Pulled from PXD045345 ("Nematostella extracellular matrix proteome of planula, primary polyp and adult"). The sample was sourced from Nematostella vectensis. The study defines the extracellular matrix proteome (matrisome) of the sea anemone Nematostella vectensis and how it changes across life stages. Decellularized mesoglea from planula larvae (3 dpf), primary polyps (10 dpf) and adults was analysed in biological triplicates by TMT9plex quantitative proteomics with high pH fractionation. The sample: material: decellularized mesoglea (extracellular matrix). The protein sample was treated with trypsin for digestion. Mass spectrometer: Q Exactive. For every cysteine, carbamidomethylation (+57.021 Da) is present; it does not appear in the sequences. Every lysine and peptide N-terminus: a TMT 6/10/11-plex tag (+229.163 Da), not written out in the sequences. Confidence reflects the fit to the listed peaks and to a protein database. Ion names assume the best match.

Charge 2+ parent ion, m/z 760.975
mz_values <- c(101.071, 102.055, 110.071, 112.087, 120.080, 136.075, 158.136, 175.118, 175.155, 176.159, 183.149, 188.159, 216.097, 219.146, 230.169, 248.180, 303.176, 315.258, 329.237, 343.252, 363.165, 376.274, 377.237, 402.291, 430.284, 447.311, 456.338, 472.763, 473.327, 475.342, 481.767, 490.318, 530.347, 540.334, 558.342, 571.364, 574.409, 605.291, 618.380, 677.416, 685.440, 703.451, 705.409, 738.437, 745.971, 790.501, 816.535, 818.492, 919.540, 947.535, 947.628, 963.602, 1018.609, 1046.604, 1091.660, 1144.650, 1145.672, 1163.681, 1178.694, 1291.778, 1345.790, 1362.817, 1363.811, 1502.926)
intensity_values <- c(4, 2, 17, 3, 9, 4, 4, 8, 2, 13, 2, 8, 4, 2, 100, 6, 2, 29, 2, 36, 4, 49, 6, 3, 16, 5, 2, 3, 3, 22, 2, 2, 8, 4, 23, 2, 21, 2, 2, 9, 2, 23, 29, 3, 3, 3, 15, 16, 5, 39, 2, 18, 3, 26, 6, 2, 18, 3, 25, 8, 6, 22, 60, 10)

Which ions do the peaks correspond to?
y1: 376.274
y2: 475.342
y3: 574.409
y4: 703.451
y5: 816.535
y6: 963.602
y7: 1091.660
y8: 1178.694
b1: 343.252
b2: 430.284
b3: 558.342
b4: 705.409
b5: 818.492
b6: 947.535
b7: 1046.604
b8: 1145.672
y4-H2O: 685.440
b3-H2O: 540.334
a1: 315.258
a2: 402.291
a3: 530.347
a4: 677.416
a5: 790.501
a6: 919.540
a7: 1018.609
SQ internal: 216.097
SQF internal: 363.165
Imm-Q: 101.071
Imm-E: 102.055
Imm-F: 120.080
intact tag: 230.169

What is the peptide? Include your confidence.
1) LSQFIEVVK | confident

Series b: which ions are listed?
b1, b2, b3, b4, b5, b6, b7 and b8.

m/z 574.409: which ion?
The peak at m/z 574.409 comes from y3, that is, the last 3 residues (VVK), charge 1+.

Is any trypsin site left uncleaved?
It has none.

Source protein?
CSN12-like protein (NEMVEDRAFT_v1g167736, A7S8I2), residues 276 to 284.